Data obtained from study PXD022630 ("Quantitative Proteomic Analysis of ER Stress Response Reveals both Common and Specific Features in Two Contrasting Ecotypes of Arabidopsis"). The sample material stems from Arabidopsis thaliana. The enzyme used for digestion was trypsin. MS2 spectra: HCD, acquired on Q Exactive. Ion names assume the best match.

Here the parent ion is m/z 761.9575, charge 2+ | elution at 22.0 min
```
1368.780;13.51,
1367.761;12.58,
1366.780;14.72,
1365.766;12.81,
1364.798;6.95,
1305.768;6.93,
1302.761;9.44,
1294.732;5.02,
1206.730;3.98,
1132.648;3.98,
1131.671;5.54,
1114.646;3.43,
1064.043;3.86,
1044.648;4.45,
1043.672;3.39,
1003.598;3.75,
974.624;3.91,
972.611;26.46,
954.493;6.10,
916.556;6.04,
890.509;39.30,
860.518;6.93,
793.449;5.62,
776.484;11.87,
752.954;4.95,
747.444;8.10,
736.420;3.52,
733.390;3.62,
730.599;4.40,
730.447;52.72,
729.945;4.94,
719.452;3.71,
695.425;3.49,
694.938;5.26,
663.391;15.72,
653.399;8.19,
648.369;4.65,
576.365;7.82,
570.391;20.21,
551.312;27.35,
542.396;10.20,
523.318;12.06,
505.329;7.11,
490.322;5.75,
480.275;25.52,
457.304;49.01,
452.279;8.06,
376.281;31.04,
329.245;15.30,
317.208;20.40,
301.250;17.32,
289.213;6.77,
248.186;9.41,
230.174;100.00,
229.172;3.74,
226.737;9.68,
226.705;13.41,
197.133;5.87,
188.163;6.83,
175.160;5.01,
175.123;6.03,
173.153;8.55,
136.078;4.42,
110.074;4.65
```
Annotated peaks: 376.281 y1 +K[+229.1629], 505.329 y2 +E, 576.365 y3 +A, 663.391 y4 +S, 776.484 y5 +I, 972.611 y7 +PV, 1206.730 y9 +YA, 317.208 b1 +[+229.1629]-S, 480.275 b2 +Y, 551.312 b3 +A, 648.369 b4 +P, 747.444 b5 +V, 860.518 b6 +I, 289.213 a1, 452.279 a2, 523.318 a3, 719.452 a5, 752.954 precursor-H2O++, 136.078 imm(Y), 230.174 whole tag
Possible peptides:
  [+229.1629]-SYAPVISAEK[+229.1629] - 99%
Matched intensity: 43%
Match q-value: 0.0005
Precursor neutral mass: 1521.900 Da
Termini: one end was not made by the enzyme